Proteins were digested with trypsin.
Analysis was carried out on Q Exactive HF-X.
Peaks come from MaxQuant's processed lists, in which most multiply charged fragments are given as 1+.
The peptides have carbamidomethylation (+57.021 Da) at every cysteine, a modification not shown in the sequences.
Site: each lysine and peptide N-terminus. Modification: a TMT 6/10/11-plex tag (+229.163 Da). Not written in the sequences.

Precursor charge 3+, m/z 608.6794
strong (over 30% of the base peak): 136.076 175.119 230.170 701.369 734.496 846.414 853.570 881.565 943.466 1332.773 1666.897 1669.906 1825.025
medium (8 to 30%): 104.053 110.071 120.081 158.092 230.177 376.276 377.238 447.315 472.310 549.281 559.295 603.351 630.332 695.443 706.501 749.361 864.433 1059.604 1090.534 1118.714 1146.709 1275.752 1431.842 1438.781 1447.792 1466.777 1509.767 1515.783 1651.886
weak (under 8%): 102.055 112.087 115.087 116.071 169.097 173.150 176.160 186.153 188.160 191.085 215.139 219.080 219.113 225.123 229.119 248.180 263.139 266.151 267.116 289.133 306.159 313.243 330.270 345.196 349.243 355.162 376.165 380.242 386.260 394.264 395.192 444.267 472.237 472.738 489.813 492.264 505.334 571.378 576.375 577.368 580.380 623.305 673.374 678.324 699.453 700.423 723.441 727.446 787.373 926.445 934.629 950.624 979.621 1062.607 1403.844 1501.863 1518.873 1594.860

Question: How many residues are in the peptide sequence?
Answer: Length: 12 residues.

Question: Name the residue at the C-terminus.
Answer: Arginine, symbol R.

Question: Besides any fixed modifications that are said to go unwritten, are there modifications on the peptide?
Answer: No modifications to list.

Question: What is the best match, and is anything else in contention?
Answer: FKFPPAEGVSMR - 99%

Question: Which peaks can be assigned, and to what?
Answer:
imm. E	102.055
imm. M	104.053
imm. R-NH3	112.087
imm. F	120.081
y1-NH3	158.092
internal PA	169.097
y1	175.119
internal SM-CO	191.085
internal SM	219.080
tag ion	230.170
internal PPA	266.151
y2-NH3	289.133
y2	306.159
a1	349.243
internal PAEG	355.162
y3-NH3	376.165
b1	377.238
internal PPAE	395.192
y9 2+	472.237
y9 2+ iso1	472.738
b4 2+	489.813
y4	492.264
internal KF	505.334
y5	549.281
y6	678.324
a2	706.501
b2	734.496
y7	749.361
y8	846.414
a3	853.570
b3	881.565
y9-NH3	926.445
y9	943.466
y10	1090.534
a6	1118.714
b6	1146.709
b7	1275.752
b8	1332.773
a9	1403.844
b9	1431.842
y11	1447.792
b10	1518.873